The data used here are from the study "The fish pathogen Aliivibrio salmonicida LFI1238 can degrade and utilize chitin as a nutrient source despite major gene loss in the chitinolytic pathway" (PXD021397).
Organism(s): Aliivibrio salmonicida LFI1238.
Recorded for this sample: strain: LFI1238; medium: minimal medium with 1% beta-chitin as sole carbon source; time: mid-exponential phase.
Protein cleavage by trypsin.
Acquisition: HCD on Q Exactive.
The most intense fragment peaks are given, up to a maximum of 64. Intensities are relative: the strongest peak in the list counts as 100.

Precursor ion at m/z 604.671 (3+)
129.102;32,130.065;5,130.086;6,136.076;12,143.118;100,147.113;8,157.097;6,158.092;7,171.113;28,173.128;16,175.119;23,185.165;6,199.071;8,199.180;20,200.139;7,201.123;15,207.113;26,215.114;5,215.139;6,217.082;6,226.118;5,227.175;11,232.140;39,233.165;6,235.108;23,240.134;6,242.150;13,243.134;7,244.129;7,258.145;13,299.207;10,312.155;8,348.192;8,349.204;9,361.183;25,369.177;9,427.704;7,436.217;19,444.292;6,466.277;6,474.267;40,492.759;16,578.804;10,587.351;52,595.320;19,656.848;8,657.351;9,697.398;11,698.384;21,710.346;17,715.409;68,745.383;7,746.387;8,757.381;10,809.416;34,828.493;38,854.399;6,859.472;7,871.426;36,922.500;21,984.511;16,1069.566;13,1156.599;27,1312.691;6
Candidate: [+57.0215]-IKGNTGENLLQLLEGR (medium, 65%) / IK[+57.0215]GNTGENLLQLLEGR (very low, 20%) / other (very low, 15%)
The doubt is over which residue is modified.
Assigned peaks, taking the likeliest candidate: 143.118 = a1; 158.092 = y1-NH3; 171.113 = b1; 175.119 = y1; 199.180 = internal LL-CO; 215.114 = y2-NH3; 215.139 = internal LE-CO; 227.175 = internal LL; 232.140 = y2; 242.150 = internal LQ; 243.134 = internal LE; 299.207 = b2; 349.204 = y6-H2O++; 361.183 = y3; 427.704 = b8-NH3++; 436.217 = b8++; 474.267 = y4; 492.759 = b9++; 587.351 = y5; 697.398 = y6-H2O; 698.384 = y6-NH3; 715.409 = y6; 757.381 = b7; 828.493 = y7; 854.399 = b8-NH3; 871.426 = b8; 984.511 = b9